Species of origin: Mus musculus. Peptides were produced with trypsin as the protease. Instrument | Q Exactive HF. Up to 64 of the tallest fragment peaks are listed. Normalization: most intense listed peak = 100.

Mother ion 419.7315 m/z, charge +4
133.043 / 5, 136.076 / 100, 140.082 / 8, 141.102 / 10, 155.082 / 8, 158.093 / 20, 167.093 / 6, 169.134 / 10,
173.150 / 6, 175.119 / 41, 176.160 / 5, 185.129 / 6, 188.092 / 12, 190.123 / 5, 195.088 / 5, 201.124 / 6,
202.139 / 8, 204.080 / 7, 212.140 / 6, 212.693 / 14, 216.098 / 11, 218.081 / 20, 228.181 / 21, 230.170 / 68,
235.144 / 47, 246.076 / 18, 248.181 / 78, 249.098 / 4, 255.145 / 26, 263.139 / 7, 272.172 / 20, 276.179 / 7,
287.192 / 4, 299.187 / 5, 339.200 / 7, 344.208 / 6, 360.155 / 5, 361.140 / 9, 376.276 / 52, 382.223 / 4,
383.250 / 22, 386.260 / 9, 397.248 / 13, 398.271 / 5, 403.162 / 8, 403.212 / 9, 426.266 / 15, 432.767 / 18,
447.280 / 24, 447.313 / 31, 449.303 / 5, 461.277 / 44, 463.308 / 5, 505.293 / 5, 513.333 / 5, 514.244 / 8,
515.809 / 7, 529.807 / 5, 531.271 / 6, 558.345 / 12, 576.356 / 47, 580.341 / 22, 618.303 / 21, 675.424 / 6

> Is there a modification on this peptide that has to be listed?
Yes, this peptide has a TMT 6/10/11-plex tag on the N-terminus.

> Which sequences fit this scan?
(+229.16)-GRPGPVAGHSQMPR
Confidence: firm, 99%

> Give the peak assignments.
230.170: tag ion, 461.277: b8^2, 175.119: y1, 255.145: y2-NH3, 580.341: b4-NH3, 618.303: y5, 272.172: y2, 158.093: y1-NH3, 432.767: b7^2, 426.266: b2-NH3, 397.248: b6^2, 403.212: y3, 514.244: y4-NH3, 339.200: b5-NH3^2, 531.271: y4, 529.807: b9^2, 299.187: b4^2, 287.192: b1

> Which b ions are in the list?
b1, b4, b6, b7, b8 and b9.